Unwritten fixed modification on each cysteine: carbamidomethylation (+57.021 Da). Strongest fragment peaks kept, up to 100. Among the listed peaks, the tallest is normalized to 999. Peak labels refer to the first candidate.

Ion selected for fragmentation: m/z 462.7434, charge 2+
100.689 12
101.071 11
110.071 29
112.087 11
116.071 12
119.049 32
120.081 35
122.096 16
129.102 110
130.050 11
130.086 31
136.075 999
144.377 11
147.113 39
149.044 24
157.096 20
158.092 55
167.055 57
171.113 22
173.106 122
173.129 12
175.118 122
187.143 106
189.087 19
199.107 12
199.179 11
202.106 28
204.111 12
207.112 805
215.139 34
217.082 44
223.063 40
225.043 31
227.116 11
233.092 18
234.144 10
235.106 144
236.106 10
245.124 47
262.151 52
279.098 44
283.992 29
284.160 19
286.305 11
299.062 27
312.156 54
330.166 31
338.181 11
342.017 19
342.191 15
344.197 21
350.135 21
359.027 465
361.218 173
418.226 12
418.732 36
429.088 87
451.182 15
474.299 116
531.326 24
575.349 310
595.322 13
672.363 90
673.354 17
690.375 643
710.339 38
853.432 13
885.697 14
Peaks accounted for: imm. R-NH3 112.09, imm. Y 136.08, y_1-NH3 158.09, y_1 175.12, int. TI-CO 187.14, int. DT-CO 189.09, a_2 207.11, int. TI 215.14, int. DT 217.08, b_2 235.11, y_2-NH3 245.12, y_2 262.15, int. YD 279.10, int. DTI-H2O 312.16, int. DTI 330.17, y_3-NH3 344.20, b_3 350.14, y_3 361.22, y_7-H2O²⁺ 418.23, b_4 451.18, y_4 474.30, y_5 575.35, y_6-H2O 672.36, y_6-NH3 673.35, y_6 690.38, y_7 853.43
Ranked matches:
  AYDTIVSR: high
Modified residues: none
Calculated mass: 923.4712 Da
Precursor error: +1.1 ppm
Share of listed intensity explained: 71%
Bond coverage: 7 of 7
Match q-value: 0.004
Source protein: fructose-2,6-bisphosphate 2-phosphatase (DASC09_051240, A0AAV5QTI0)
Observed mass: 923.472 Da
Specificity: one end was not made by the enzyme

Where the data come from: Organism of origin: Saccharomycopsis capsularis. Sample conditions: strain: NRRL Y-17639; genotype: tRNA-Leu(CAG) deletion; material: cells; treatment: sporulation condition; medium: YM agar; time: 24 days at 25 °C. Proteins were cut into peptides with trypsin. Acquisition was done on Q Exactive. Where isotope peaks gave a fragment's charge, it was converted to its singly charged m/z.